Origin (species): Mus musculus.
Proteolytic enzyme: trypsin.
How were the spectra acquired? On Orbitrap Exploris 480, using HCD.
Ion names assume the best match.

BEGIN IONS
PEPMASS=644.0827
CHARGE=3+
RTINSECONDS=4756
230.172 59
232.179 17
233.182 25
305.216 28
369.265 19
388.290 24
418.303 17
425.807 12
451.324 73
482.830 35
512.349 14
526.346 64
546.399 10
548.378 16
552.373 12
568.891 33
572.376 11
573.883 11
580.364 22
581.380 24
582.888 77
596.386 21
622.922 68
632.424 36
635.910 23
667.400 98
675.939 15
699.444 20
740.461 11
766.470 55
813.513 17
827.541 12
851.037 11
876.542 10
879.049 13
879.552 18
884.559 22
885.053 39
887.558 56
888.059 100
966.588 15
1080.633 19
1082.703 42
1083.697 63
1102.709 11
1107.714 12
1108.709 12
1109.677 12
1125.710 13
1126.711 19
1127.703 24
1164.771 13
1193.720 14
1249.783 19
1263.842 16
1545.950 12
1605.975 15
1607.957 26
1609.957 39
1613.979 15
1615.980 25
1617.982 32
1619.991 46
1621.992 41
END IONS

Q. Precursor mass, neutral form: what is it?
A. (m/z − 1.00728) × 3 = 1929.226 Da.

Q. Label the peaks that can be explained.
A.
y1 +K[TMTpro]	451.324
y2 +E	580.364
y3 +S	667.400
y4 +V	766.470
y5 +L	879.552
y6 +S	966.588
y7 +N	1080.633
y8 +L	1193.720
b1^2 +[TMTpro]-K[TMTpro]	369.265
b2^2 +L	425.807
b3^2 +N	482.830
b4^2 +S	526.346
b5 +L	1164.771
b5^2	582.888
b6 +V	1263.842
b6^2	632.424
b7^2 +S	675.939
b8^2 +E	740.461
b5-H2O^2	573.883
whole tag	305.216

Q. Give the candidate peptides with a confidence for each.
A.
- [TMTpro]-K[TMTpro]LNSLVSEK[TMTpro] [secure]

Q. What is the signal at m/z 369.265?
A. At m/z 369.265 the ion is b1^2, which denotes the first residue (K), charge 2+.